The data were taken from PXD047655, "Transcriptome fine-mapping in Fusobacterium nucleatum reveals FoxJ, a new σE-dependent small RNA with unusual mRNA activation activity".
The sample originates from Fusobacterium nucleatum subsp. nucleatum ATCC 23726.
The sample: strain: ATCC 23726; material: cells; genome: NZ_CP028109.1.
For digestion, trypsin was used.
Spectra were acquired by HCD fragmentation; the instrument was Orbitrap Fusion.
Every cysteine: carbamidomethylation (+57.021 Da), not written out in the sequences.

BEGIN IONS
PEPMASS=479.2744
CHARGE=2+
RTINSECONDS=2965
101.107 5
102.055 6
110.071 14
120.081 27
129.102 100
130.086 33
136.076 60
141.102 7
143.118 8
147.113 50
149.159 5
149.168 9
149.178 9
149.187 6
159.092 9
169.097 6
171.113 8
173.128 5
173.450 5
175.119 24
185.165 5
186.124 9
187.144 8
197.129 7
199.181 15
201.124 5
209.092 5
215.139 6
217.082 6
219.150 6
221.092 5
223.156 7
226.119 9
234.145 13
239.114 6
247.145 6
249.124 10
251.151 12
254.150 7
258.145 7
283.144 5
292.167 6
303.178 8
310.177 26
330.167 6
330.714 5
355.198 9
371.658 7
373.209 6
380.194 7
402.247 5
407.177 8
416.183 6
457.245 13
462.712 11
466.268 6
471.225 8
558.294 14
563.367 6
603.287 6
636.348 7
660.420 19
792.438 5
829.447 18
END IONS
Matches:
* KGTITFYK	99%
Elemental formula: C46H72N10O12
Calculated mass: 956.5331 Da
Intensity explained: 49%
Bonds covered: 6 of 7
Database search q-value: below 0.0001
Taxon: Fusobacterium nucleatum
Neutral mass: 956.534 Da
Matched peaks:
| m/z | ion |
|---|---|
| 147.113 | y1 |
| 310.177 | y2 |
| 457.245 | y3 |
| 558.294 | y4 |
| 829.447 | y7 |
| 186.124 | b2 |
| 129.102 | y1-H2O |
| 130.086 | y1-NH3 |
| 292.167 | y2-H2O |
| 169.097 | b2-NH3 |
| 101.107 | a1 |
| 373.209 | GTIT internal |
| 120.081 | immonium F |
| 136.076 | immonium Y |